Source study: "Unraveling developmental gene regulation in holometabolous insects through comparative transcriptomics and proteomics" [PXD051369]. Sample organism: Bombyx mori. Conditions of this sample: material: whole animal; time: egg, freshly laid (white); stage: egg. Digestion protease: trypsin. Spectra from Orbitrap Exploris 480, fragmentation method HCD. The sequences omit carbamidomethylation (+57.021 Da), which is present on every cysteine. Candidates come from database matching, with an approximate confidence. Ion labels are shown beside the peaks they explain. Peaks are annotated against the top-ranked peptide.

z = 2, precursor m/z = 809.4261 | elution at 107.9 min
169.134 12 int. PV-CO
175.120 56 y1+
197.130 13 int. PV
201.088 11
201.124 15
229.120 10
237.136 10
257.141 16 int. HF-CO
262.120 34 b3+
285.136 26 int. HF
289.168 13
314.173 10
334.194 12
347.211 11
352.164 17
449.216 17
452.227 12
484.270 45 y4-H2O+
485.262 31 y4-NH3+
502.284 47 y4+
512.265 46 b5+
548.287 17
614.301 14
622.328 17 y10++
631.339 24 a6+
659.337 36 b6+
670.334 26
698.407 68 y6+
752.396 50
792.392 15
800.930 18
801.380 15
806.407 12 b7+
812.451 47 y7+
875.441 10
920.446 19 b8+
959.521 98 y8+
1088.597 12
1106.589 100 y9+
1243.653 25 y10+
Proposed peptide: FGGLHFFNPVPVMR (very strong, 99%)
Formula: C78H112N20O16S
Monoisotopic mass: 1616.8286 Da
Mass error: +5.6 ppm
Observed mass: 1616.838 Da